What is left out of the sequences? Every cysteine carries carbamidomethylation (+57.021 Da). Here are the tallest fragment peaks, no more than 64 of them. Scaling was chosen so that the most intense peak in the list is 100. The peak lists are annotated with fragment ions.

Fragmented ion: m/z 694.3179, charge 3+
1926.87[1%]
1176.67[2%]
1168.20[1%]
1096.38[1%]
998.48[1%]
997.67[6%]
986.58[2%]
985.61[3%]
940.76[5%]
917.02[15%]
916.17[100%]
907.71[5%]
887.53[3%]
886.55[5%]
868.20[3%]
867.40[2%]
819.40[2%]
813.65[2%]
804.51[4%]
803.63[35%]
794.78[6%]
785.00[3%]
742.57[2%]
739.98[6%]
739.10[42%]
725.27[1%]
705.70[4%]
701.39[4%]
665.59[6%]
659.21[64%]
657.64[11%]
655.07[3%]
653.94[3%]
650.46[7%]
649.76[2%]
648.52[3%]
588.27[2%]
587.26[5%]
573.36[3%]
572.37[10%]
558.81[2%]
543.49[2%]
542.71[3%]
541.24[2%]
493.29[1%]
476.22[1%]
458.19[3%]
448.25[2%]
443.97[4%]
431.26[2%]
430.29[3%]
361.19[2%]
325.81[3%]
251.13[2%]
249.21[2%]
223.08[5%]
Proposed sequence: no peptide assigned

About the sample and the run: The sample comes from Arabidopsis thaliana. The peptides come from proteins digested with trypsin. The mass spectrometer used for acquisition was LTQ Orbitrap Velos. Fragments were measured at unit resolution, so match them within 0.5 m/z.